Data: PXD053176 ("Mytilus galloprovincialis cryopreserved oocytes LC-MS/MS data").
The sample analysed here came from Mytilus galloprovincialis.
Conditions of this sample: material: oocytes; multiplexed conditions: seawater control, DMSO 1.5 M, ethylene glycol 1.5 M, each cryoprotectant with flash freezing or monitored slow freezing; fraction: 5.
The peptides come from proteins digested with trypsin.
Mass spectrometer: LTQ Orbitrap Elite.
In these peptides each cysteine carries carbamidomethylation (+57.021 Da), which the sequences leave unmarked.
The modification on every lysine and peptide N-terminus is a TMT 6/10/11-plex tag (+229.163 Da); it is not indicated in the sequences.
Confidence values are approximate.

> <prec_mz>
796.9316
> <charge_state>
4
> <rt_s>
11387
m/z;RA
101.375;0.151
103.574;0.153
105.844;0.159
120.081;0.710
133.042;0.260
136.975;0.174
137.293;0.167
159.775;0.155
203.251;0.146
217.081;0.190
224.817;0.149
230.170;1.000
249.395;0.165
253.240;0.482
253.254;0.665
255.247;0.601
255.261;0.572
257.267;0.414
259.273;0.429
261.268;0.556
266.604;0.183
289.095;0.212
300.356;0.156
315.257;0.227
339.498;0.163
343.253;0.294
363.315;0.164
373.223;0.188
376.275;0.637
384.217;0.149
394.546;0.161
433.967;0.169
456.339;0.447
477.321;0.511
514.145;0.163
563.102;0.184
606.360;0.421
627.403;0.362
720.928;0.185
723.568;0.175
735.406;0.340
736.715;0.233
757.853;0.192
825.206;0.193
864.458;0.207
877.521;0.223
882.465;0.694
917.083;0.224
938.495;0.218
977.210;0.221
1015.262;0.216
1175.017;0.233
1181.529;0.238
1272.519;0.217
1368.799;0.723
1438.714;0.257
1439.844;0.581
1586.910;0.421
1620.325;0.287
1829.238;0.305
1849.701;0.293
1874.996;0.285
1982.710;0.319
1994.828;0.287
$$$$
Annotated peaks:
y1: 376.275
y2: 477.321
y3: 606.360
y4: 735.406
y5: 882.465
b1: 343.253
b2: 456.339
b8: 1368.799
b9: 1439.844
b10: 1586.910
b12: 1874.996
y5-H2O: 864.458
a1: 315.257
immonium F: 120.081
immonium C(cam): 133.042
whole tag: 230.170
Proposed peptide: LIPKEEEAAFCQITDVFEETK, probability 99%
PTMs: only the fixed ones; Formula: C135[13C]12H233N28[15N]3O44S; Monoisotopic mass: 3183.6982 Da; Precursor error: -0.3 ppm; Organism: Mytilus galloprovincialis; Neutral mass: 3183.697 Da; Residues the ladder does not order: P3-A8, C11-Q12, I13-V16